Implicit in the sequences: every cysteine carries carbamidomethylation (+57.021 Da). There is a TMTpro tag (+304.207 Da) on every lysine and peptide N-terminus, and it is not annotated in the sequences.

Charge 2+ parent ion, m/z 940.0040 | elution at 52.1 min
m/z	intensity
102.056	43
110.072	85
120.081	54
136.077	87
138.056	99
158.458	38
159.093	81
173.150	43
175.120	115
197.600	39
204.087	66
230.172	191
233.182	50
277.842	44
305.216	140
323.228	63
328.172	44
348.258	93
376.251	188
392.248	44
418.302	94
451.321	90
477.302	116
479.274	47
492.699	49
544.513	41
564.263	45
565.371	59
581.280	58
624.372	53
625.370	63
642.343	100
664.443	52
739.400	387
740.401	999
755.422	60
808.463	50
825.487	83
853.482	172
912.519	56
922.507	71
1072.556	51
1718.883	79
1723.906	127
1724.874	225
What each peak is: 175.12 [y1]; 581.28 [y4]; 392.25 [b1]; 479.27 [b2]; 642.34 [b3]; 755.42 [b4]; 1072.56 [b7]; 564.26 [y4-NH3]; 102.06 [Imm-E]; 136.08 [Imm-Y]; 159.09 [Imm-W]; 305.22 [cleaved tag]
What it could be:
  SSYITSEILWGYR - 0.90
Formula: C81[13C]7H132N18[15N]2O25
Precursor error: +4.6 ppm
Bond coverage: 7 of 12
Organism: Mus musculus
Measured neutral mass: 1877.993 Da
Stretches of unproven order: T5-E7, W10-Y12

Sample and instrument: The sample was obtained from Mus musculus. Sample details: material: medial prefrontal cortex. Protease used: trypsin. Acquisition instrument: Orbitrap Fusion Lumos.